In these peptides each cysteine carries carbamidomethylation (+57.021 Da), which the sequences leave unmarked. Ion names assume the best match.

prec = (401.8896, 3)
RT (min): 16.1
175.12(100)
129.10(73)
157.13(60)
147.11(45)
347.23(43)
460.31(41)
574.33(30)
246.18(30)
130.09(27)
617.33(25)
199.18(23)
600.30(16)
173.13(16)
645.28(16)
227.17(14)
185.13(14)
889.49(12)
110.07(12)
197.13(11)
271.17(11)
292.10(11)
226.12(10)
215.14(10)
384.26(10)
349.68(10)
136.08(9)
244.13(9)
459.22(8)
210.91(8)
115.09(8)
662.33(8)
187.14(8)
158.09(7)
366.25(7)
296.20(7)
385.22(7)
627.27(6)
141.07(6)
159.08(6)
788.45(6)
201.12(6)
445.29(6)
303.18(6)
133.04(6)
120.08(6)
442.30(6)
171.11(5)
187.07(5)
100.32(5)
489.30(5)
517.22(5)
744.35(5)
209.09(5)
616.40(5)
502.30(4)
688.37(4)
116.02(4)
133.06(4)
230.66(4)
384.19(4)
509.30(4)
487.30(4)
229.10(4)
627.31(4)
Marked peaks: y1-H2O (129.10), y1-NH3 (130.09), y1 (147.11), a2 (159.08), b2 (187.07), y4^2+ (230.66), y2 (246.18), y3 (347.23), y4-H2O (442.30), y4 (460.31), y10^2+ (509.30), y6 (616.40), b7-H2O (627.27), b7 (645.28), b8 (744.35), y8 (788.45), y9 (889.49)
Likeliest peptide: ADKTGDGVITVK
Confidence in the match: 0.99
Modified residues: none
Precursor error: -3.1 ppm
Backbone bonds with an ion: 9 of 11
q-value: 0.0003
From protein: Calcyphosin-like protein (LOC116299150, A0A6P8ICR7)
Observed mass: 1202.647 Da

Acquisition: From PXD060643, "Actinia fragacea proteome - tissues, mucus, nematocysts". Sample origin: Actinia fragacea. The peptides result from digestion with trypsin. Run on Q Exactive HF, fragmented with HCD.